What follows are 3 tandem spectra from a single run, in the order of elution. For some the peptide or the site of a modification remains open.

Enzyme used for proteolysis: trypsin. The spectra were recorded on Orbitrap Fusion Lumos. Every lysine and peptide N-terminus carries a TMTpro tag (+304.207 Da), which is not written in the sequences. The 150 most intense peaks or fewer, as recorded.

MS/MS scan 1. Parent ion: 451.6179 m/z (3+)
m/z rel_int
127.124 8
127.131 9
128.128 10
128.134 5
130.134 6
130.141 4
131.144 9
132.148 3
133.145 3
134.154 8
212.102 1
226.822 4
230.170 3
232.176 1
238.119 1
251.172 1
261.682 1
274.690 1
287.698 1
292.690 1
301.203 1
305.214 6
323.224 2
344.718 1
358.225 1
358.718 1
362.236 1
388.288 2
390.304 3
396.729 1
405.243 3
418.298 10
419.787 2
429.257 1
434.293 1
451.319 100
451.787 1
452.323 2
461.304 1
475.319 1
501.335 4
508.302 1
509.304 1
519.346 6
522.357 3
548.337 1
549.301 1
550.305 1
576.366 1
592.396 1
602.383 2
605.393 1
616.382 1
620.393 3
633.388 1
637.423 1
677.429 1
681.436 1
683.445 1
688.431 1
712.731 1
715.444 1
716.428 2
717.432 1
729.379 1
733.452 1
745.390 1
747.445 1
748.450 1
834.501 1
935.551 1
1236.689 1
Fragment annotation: 522.357 [y2]; 261.682 [y2²⁺]; 605.393 [y3]; 733.452 [y4]; 834.501 [y5]; 935.551 [y6]; 418.298 [b1]; 519.346 [b2]; 620.393 [b3]; 748.450 [b4]; 434.293 [y1-NH3]; 715.444 [y4-H2O]; 716.428 [y4-NH3]; 358.225 [y4-H2O²⁺]; 358.718 [y4-NH3²⁺]; 501.335 [b2-H2O]; 602.383 [b3-H2O]; 390.304 [a1]; 592.396 [a3]; 212.102 [internal QT(-h2o)]; 305.214 [tag ion]; 127.124 [tag reporter]; 127.131 [tag reporter]; 128.128 [tag reporter]; 128.134 [tag reporter]; 130.134 [tag reporter]; 130.141 [tag reporter]; 131.144 [tag reporter]; 132.148 [tag reporter]; 133.145 [tag reporter]; 134.154 [tag reporter]; 717.432 [y4-NH3+i]
Match: ITTQT(-h2o)AK
Posterior probability: 0.90
Runners-up: none found
Formula: C48[13C]14H107N11[15N]4O17 | Calculated monoisotopic mass: 1351.8320 Da | Backbone bonds with an ion: 5 of 6 | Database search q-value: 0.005

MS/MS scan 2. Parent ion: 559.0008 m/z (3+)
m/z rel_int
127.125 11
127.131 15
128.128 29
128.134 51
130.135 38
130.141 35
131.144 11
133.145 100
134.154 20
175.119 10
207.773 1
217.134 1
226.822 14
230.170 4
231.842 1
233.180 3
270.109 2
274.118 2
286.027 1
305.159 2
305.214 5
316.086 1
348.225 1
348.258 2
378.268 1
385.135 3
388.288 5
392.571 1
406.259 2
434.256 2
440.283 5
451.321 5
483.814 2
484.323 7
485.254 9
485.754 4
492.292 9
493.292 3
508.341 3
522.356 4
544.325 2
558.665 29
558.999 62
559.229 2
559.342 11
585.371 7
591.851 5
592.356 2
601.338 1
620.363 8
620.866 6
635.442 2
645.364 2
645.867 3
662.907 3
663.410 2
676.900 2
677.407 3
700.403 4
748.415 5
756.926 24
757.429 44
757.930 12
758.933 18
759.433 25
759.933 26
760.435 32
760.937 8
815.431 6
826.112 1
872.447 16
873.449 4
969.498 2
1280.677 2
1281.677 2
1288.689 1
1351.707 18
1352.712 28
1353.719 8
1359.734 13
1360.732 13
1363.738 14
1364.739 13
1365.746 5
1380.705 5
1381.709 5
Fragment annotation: 175.119 [y1]; 492.292 [y4]; 406.259 [b1]; 483.814 [b3²⁺]; 591.851 [b5²⁺]; 620.363 [b6²⁺]; 676.900 [b7²⁺]; 305.159 [y2-NH3]; 378.268 [a1]; 558.665 [precursor³⁺]; 305.214 [tag ion]; 127.125 [tag reporter]; 127.131 [tag reporter]; 128.128 [tag reporter]; 128.134 [tag reporter]; 130.135 [tag reporter]; 130.141 [tag reporter]; 131.144 [tag reporter]; 133.145 [tag reporter]; 134.154 [tag reporter]; 493.292 [y4+i]; 558.999 [precursor³⁺+i]; 592.356 [b5²⁺+i]; 620.866 [b6²⁺+i]; 677.407 [b7²⁺+i]
Match: TQKSEGLFR with an M+1 precursor
Posterior probability: 0.80
Runners-up: something else, 0.20

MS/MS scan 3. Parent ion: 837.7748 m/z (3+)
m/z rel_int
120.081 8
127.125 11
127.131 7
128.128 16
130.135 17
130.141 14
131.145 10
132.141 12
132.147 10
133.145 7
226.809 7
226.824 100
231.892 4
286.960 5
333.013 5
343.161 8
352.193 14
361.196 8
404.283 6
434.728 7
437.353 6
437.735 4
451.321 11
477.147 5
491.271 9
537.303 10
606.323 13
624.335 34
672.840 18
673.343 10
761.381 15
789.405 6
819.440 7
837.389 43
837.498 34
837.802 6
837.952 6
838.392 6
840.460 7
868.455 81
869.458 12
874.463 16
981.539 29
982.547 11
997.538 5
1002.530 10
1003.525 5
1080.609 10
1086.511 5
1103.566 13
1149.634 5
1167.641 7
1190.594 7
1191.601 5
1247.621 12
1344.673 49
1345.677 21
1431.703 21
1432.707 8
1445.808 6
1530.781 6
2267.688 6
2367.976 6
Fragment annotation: 761.381 [y6]; 874.463 [y7]; 437.735 [y7²⁺]; 1002.530 [y8]; 1103.566 [y9]; 1190.594 [y10]; 1247.621 [y11]; 1344.673 [y12]; 672.840 [y12²⁺]; 1431.703 [y13]; 1530.781 [y14]; 537.303 [b2]; 624.335 [b3]; 868.455 [b5]; 981.539 [b6]; 1080.609 [b7]; 1167.641 [b8]; 606.323 [b3-H2O]; 1149.634 [b8-H2O]; 840.460 [a5]; 343.161 [internal PGST]; 120.081 [imm(F)]; 127.125 [tag reporter]; 127.131 [tag reporter]; 128.128 [tag reporter]; 130.135 [tag reporter]; 130.141 [tag reporter]; 131.145 [tag reporter]; 132.141 [tag reporter]; 132.147 [tag reporter]; 133.145 [tag reporter]; 673.343 [y12²⁺+i]; 869.458 [b5+i]; 982.547 [b6+i]; 1191.601 [y10+i]; 1345.677 [y12+i]; 1432.707 [y13+i]
Match: MTSPFLVSPGSTQIQN(deam)TIER
Posterior probability: 0.50
Runners-up: MTSPFLVSPGSTQIQ(deam)NTIER, 0.45